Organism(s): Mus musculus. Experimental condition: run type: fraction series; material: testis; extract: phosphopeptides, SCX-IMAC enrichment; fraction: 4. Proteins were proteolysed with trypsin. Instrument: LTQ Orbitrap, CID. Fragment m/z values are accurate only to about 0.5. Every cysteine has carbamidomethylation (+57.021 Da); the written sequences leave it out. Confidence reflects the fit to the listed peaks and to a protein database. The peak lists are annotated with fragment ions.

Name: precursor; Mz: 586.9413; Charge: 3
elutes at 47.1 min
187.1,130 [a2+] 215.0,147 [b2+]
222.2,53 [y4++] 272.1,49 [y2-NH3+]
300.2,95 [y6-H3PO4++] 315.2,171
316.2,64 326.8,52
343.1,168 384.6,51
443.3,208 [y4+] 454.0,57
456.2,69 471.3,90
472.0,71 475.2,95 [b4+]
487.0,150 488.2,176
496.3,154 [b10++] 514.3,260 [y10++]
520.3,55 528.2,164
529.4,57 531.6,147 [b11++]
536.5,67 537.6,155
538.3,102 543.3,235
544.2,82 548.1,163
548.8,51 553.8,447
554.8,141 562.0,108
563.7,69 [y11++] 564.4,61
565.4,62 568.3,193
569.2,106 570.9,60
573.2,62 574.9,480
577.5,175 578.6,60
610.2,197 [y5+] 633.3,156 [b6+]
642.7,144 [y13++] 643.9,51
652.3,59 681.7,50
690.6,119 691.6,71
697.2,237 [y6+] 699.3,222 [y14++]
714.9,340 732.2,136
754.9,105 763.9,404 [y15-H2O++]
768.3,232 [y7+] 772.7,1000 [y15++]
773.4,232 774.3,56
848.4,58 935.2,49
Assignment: DVFLSAVSTAASS(ph)PGNR, probability 98%
PTMs: phosphorylation on S13 | Calculated mass: 1757.7985 Da | Backbone bonds with an ion: 9 of 16 | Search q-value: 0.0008 | Source protein: Tudor domain-containing protein 7 (Tdrd7, Q8K1H1) | Residues: 835-851 | Neutral mass: 1757.802 Da | Stretches of unproven order: D1-V2, S5-A6, S8-A10, P14-R17